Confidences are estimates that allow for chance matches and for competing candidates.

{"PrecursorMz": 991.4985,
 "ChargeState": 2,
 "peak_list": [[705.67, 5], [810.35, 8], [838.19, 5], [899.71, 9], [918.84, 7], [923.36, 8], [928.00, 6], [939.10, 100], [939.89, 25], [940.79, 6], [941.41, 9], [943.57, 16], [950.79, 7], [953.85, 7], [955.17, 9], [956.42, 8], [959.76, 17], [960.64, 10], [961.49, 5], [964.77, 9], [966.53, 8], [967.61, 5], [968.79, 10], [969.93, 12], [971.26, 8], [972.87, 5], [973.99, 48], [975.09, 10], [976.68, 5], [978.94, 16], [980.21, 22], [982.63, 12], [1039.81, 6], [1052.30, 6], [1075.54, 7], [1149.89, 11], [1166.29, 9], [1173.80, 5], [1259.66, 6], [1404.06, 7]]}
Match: AIDAAHTEAESAENGVGLVK
Reliability: high
Modified residues: none | Bonds covered: 2 of 19 | Protein match: ATP-dependent 6-phosphofructokinase (PFK, D8S2A8)
Assigned peaks:
- y18²⁺, 899.71
- prec-H2O²⁺, 982.63
- y12, 1173.80

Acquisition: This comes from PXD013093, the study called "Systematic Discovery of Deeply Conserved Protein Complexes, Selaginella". Sample: Selaginella moellendorffii. The sample: run type: fraction series; material: green tissue; extract: native protein extract, size exclusion chromatography; fraction: SEC fraction 12. Protease used: trypsin. The instrument used was Orbitrap Fusion Lumos. Fragment m/z values are accurate only to about 0.5.